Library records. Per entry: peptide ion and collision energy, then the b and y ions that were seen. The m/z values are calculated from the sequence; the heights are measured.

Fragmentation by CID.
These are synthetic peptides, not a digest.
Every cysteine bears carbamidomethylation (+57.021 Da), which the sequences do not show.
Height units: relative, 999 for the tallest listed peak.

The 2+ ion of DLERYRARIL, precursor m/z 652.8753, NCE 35
245.186	20	y2
358.161	10	b3
396.248	10	y6++
401.287	20	y3
452.735	20	b7++
472.324	50	y4
474.299	200	y7++
514.262	40	b4
530.786	100	b8++
538.820	100	y8++
587.328	390	b9++
595.362	999	y9++
628.425	20	y5
791.489	40	y6
833.426	20	b6

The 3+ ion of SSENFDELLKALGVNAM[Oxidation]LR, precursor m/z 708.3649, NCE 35
288.203	50	y2
304.114	20	b3
310.663	10	y5++
360.197	40	y6++
388.708	20	y7++
435.238	70	y3
445.250	50	y8++
480.768	50	y9++
506.276	130	y4
544.816	40	y10++
565.225	40	b5
582.283	30	b10++
601.358	70	y11++
617.801	440	b11++
620.318	310	y5
657.900	110	y12++
674.343	310	b12++
680.252	190	b6
719.387	190	y6
722.421	20	y13++
752.388	100	b14++
776.408	999	y7
779.935	120	y14++
809.295	140	b7
844.928	60	b16++
853.469	50	y15++
889.492	100	y8
910.490	170	y16++
918.446	90	b17++
922.379	100	b8
960.530	60	y9
975.012	270	y17++
1018.528	10	y18++
1035.463	20	b9
1088.625	10	y10
1163.558	30	b10
1234.595	90	b11
1347.679	20	b12

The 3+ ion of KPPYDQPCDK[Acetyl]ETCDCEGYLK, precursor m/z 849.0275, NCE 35
243.639	10	b4++
260.197	90	y2
413.708	20	b7++
423.260	70	y3
442.695	10	y7++
480.282	230	y4
486.271	60	b4
493.724	10	b8++
522.710	120	y8++
551.237	40	b9++
573.234	390	y9++
601.298	539	b5
609.324	120	y5
636.290	370	b10++
637.755	70	y10++
700.811	699	b11++
722.808	200	y11++
729.357	669	b6
751.335	190	b12++
769.355	300	y6
780.321	70	y12++
826.409	60	b7
831.350	460	b13++
860.337	10	y13++
884.382	589	y7
888.864	170	b14++
908.863	579	y14++
968.879	90	b15++
972.892	260	y15++
986.440	120	b8
1030.406	60	y16++
1033.400	210	b16++
1044.412	759	y8
1061.911	110	b17++
1101.467	250	b9
1111.937	30	y17++
1143.443	509	b18++
1145.460	999	y9
1160.464	270	y18++
1199.985	340	b19++
1208.990	40	y19++
1271.573	160	b10
1274.503	400	y10
1400.615	220	b11
1444.608	50	y11
1501.663	50	b12
1559.635	30	y12

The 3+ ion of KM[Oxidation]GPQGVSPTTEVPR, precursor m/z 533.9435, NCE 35
175.119	10	y1
272.172	90	y2
276.138	20	b2
301.169	30	y5++
308.150	20	b6++
333.159	10	b3
351.693	20	y6++
357.684	250	b7++
371.240	90	y3
400.219	999	y7++
401.200	539	b8++
430.212	30	b4
443.735	470	y8++
449.726	50	b9++
493.269	10	y9++
500.283	210	y4
521.780	809	y10++
550.774	40	b11++
558.270	70	b5
585.809	100	y11++
601.330	140	y5
615.292	150	b6
662.846	30	y13++
664.829	90	b13++
702.378	80	y6
713.356	30	b14++
714.360	390	b7
799.431	480	y7
801.392	559	b8
886.463	210	y8

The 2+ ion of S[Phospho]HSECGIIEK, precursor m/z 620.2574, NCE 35
276.155	749	y2
305.065	440	b2
341.089	90	b5++
360.191	20	y6++
369.599	20	b6++
389.239	869	y3
392.097	70	b3
424.713	130	y7++
426.141	180	b7++
468.229	340	y8++
482.683	70	b8++
502.324	160	y4
521.139	150	b4
536.758	480	y9++
559.345	609	y5
681.170	220	b5
719.376	779	y6
738.191	210	b6
848.418	539	y7
851.275	559	b7
935.450	999	y8
964.359	659	b8
1093.402	450	b9

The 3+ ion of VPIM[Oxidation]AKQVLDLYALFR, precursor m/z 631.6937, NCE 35
197.128	20	b2
310.213	30	b3
322.187	130	y2
328.694	20	b6++
335.190	20	y5++
391.732	30	y6++
392.723	50	b7++
435.271	320	y3
442.257	120	b8++
449.245	70	y7++
457.248	40	b4
498.799	290	b9++
505.787	20	y8++
506.309	719	y4
528.285	50	b5
555.321	20	y9++
556.313	360	b10++
612.855	779	b11++
619.351	20	y10++
656.380	90	b6
669.372	999	y5
683.398	30	y11++
694.386	270	b12++
718.917	80	y12++
729.905	200	b13++
782.456	400	y6
784.439	80	b7
786.447	150	b14++
792.434	190	y13++
848.976	330	y14++
859.981	30	b15++
883.507	90	b8
897.483	959	y7
996.591	50	b9
1010.567	190	y8
1109.635	30	y9
1111.618	50	b10
1224.702	20	b11

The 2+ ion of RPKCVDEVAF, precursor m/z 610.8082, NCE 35
237.123	90	y2
254.161	320	b2
336.192	10	y3
378.695	100	b6++
382.256	60	b3
443.216	90	b7++
465.234	40	y4
484.231	140	y8++
492.750	400	b8++
528.269	999	b9++
542.287	30	b4
580.261	10	y5
641.355	70	b5
756.382	140	b6
885.425	110	b7
967.455	120	y8
984.493	200	b8
1055.530	40	b9